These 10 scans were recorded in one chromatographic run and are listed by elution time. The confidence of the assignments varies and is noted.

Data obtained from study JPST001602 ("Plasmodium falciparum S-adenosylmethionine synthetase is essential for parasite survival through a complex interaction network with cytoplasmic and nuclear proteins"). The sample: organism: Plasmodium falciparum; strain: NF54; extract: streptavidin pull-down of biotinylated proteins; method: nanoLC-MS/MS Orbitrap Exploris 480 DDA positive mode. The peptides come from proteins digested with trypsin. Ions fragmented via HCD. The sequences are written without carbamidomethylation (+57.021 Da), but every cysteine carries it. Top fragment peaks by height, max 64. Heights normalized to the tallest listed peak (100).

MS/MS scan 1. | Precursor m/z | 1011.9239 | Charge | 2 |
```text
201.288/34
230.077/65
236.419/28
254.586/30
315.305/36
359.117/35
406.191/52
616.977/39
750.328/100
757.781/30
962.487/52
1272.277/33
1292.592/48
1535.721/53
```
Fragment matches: 230.077 b2 | 359.117 b3 | 406.191 y4 | 750.328 y7 | 962.487 y9 | 1292.592 y12
Best match: NDEENEDSQLVTNEGSDK 90%

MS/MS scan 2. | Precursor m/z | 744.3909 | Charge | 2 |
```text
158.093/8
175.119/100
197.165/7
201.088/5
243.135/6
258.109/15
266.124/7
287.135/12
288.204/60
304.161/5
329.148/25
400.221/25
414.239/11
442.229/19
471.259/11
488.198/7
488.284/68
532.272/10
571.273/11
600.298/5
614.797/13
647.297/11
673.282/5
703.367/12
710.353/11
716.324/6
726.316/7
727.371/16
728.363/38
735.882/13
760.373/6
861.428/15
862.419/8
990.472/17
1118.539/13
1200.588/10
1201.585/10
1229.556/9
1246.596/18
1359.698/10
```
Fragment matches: 158.093 y1-NH3 | 175.119 y1 | 258.109 int(QE) | 288.204 y2 | 532.272 y4 | 614.797 y10-H2O^2+ | 647.297 y5 | 735.882 precursor-NH3^2+ | 760.373 y6 | 861.428 y7 | 990.472 y8 | 1118.539 y9 | 1200.588 b10 | 1201.585 b10 isotope | 1229.556 y10-NH3 | 1246.596 y10 | 1359.698 y11
Best match: KIQQETIDEDIR 99%

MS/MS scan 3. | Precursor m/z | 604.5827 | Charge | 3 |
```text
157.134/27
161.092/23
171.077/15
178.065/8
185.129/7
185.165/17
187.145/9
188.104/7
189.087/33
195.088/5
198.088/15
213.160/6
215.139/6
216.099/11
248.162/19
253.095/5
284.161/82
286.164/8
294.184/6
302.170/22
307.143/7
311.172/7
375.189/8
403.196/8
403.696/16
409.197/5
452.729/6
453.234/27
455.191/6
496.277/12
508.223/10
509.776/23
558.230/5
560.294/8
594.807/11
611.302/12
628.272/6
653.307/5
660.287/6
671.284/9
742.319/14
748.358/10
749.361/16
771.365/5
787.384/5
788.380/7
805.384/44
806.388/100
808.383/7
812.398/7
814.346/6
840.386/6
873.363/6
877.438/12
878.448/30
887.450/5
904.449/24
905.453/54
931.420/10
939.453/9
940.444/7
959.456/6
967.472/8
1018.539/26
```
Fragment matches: 628.272 y5
Best match: CQFNIDENYDHNDK 60%
Likely also present: ALDTSHTNVMAYSNCK, charge 3, m/z 604.61; its peaks: 185.129 b2 | 307.143 y2 | 671.284 y5 | 742.319 y6 | 840.386 b8 | 873.363 y7 | 939.453 b9

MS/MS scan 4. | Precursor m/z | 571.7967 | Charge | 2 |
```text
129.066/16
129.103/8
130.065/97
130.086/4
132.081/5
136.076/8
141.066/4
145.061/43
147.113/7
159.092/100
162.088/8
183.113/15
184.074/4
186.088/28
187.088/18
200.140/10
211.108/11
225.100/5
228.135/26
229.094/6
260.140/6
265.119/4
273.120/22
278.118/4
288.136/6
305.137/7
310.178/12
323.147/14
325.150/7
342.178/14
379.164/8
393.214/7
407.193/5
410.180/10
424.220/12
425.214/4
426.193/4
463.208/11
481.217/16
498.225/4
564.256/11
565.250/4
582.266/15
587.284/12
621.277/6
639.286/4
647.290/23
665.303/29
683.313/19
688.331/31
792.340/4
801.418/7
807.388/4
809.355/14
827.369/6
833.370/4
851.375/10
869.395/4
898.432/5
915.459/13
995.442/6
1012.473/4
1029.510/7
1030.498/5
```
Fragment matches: 129.103 y1-H2O | 130.086 y1-NH3 | 136.076 immonium Y | 147.113 y1 | 200.140 a2 | 211.108 b2-NH3 | 228.135 b2 | 310.178 y2 | 325.150 b3-NH3 | 342.178 b3 | 379.164 int(TYN) | 407.193 y3-NH3 | 424.220 y3 | 587.284 y4 | 688.331 y5 | 801.418 y6 | 898.432 y7-NH3 | 915.459 y7 | 1012.473 y8-NH3 | 1029.510 y8
Best match: LNNITYNYK 99%

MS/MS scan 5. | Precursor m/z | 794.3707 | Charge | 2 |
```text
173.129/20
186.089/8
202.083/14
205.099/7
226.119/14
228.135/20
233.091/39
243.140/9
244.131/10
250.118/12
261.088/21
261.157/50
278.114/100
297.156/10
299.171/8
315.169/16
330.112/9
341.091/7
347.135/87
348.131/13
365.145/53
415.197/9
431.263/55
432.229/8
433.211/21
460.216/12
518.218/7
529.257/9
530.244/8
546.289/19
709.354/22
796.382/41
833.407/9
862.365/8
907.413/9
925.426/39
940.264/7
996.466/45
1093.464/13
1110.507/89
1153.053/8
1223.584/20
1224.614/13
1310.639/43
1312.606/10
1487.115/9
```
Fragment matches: 186.089 int(NA) | 202.083 int(NS) | 228.135 int(IN) | 244.131 y2-NH3 | 250.118 a2 | 261.088 b2-NH3 | 261.157 y2 | 278.114 b2 | 297.156 int(NSI-H2O) | 299.171 int(INA) | 315.169 int(NSI) | 347.135 b3-H2O | 365.145 b3 | 431.263 y4 | 460.216 b4-H2O | 529.257 y5-NH3 | 546.289 y5 | 709.354 y6 | 796.382 y7 | 862.365 b8-NH3 | 907.413 y8-H2O | 925.426 y8 | 996.466 y9 | 1110.507 y10 | 1223.584 y11 | 1310.639 y12
Best match: YNSINAESYDGINK 99%

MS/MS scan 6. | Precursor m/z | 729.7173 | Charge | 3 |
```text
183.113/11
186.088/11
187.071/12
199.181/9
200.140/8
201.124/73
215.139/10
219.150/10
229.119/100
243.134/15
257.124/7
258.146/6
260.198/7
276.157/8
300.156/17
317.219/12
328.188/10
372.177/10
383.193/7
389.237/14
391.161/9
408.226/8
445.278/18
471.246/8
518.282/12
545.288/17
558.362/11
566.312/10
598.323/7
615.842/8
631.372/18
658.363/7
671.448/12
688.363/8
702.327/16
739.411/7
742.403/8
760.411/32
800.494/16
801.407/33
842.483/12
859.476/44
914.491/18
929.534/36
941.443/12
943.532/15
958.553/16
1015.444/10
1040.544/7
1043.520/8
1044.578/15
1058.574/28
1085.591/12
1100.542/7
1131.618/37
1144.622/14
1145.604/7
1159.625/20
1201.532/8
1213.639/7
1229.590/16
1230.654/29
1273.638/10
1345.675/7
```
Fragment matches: 258.146 y2-H2O | 276.157 y2 | 328.188 int(EVV) | 372.177 int(EIE) | 389.237 y3 | 471.246 int(EVIE) | 518.282 y4 | 631.372 y5 | 702.327 b6 | 742.403 y6-H2O | 760.411 y6 | 801.407 b7 | 859.476 y7 | 914.491 b8 | 958.553 y8 | 1043.520 b9 | 1100.542 b10 | 1144.622 y10 | 1229.590 b11 | 1273.638 y11
Best match: VKEESEVIEGEVVEIEIEK 98%
Likely also present: LDATEEELIQAVK, charge 2, m/z 729.89; its peaks: 229.119 b2 | 300.156 b3 | 317.219 y3 | 445.278 y4 | 558.362 y5 | 671.448 y6 | 929.534 y8 | 1058.574 y9 | 1159.625 y10 | 1230.654 y11

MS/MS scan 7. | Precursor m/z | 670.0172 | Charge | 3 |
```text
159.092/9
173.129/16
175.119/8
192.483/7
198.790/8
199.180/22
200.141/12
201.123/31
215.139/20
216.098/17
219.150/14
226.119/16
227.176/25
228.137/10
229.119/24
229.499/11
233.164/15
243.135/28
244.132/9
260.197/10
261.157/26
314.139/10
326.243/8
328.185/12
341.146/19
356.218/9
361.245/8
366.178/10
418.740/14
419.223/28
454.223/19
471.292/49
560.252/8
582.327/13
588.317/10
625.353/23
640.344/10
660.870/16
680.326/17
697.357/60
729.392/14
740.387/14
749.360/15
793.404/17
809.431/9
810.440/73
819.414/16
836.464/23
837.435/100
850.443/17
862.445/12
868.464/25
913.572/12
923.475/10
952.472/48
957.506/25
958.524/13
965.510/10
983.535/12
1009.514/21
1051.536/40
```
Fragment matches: 200.141 int(NI-CO) | 201.123 a2 | 215.139 int(TL) | 228.137 int(NI) | 229.119 b2 | 260.197 y2 | 314.139 int(PDT) | 341.146 int(PEN) | 361.245 y3 | 419.223 y7^2+ | 625.353 y5 | 680.326 b6-NH3 | 697.357 b6 | 740.387 y6 | 793.404 b7-NH3 | 810.440 b7 | 837.435 y7 | 952.472 y8 | 957.506 b8 | 1051.536 y9
Best match: DLKPENIFVDPDTYTLK 99%
Likely also present: ELLFHLDPLNK, charge 2, m/z 669.88; its peaks: 243.135 b2 | 261.157 y2 | 356.218 b3 | 471.292 y4 | 640.344 b5 | 836.464 y7 | 868.464 b7 | 965.510 b8 | 983.535 y8

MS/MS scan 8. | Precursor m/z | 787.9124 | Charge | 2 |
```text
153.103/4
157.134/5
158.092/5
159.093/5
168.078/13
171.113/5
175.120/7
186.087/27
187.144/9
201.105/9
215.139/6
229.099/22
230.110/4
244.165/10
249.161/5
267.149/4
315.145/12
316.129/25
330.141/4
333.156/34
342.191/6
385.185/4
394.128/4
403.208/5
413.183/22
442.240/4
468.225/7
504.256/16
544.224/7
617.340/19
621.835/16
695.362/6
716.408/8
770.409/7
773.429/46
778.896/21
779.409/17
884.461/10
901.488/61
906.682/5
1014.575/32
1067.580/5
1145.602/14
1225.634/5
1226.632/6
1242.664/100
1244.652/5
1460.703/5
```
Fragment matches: 158.092 a2 | 168.078 b2-H2O | 175.120 y1 | 186.087 b2 | 187.144 int(LT-CO) | 201.105 int(PM-CO) | 215.139 int(LT) | 229.099 int(PM) | 315.145 b3-H2O | 316.129 b3-NH3 | 330.141 int(TNN) | 333.156 b3 | 403.208 y3 | 413.183 b4-NH3 | 442.240 y8-H2O^2+ | 504.256 y4 | 544.224 b5-NH3 | 617.340 y5 | 621.835 y11^2+ | 695.362 y12^2+ | 716.408 y6 | 773.429 y7 | 778.896 precursor-H2O^2+ | 779.409 precursor-NH3^2+ | 884.461 y8-NH3 | 901.488 y8 | 1014.575 y9 | 1145.602 y10 | 1225.634 y11-NH3 | 1226.632 y11-NH3 isotope | 1242.664 y11
Best match: QGFPMIQGVLTNNR 99%

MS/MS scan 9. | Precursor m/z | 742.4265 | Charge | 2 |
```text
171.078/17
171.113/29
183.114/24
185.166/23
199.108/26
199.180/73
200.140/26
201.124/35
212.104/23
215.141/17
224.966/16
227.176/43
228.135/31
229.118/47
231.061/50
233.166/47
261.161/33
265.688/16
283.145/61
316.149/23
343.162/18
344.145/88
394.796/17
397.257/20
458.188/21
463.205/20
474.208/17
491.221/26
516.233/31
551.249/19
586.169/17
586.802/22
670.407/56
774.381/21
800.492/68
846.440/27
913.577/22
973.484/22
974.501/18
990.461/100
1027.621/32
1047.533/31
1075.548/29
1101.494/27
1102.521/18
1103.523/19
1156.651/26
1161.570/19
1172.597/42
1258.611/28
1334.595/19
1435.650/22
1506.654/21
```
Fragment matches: 201.124 a2 | 229.118 b2 | 800.492 y7 | 913.577 y8 | 1027.621 y9
Best match: IDVENIGIQELLK 90%

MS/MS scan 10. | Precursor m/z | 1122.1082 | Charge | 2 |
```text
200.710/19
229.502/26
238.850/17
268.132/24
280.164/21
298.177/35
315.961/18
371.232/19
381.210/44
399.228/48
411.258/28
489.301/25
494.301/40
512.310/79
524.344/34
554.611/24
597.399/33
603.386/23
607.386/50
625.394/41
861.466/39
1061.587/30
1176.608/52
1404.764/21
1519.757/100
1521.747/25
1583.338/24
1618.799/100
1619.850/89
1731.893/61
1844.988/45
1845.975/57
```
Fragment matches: 268.132 b3-H2O | 280.164 int(PSL-H2O) | 298.177 int(PSL) | 371.232 y3-NH3 | 381.210 b4-H2O | 399.228 b4 | 411.258 int(PSLL) | 489.301 y4 | 494.301 b5-H2O | 512.310 b5 | 524.344 int(PSLLL) | 597.399 a6 | 607.386 b6-H2O | 625.394 b6 | 861.466 y8 | 1061.587 y10 | 1176.608 y11 | 1519.757 y14 | 1618.799 y15 | 1731.893 y16 | 1844.988 y17
Best match: TPSLLLVDDIDSLSGDLTQLK 90%